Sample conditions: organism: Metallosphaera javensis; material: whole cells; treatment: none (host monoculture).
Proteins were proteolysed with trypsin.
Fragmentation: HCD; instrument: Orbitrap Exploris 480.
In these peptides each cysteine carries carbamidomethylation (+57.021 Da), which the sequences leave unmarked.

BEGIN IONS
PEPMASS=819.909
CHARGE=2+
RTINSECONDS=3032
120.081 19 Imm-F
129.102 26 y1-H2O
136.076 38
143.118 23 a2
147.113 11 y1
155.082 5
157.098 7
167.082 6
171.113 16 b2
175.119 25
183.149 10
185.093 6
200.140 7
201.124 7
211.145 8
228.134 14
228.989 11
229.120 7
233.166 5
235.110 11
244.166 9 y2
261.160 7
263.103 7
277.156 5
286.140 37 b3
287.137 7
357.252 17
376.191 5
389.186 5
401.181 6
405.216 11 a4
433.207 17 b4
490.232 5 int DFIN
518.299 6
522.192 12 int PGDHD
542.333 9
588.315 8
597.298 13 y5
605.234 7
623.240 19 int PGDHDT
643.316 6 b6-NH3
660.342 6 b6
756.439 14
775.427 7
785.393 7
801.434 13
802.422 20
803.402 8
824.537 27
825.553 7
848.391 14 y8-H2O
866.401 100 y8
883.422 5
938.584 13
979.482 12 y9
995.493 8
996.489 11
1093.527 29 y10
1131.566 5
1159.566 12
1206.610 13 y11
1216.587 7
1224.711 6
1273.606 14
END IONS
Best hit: GIDFINIPGDHDTPK
Estimated probability: 99%
Other possibilities: none found
Theoretical neutral mass: 1637.8049 Da
Intensity explained: 47%
Bond coverage: 9 of 14
Observed mass: 1637.803 Da
Order not fixed by the main ion series: G1-I2, P8-D10, H11-T13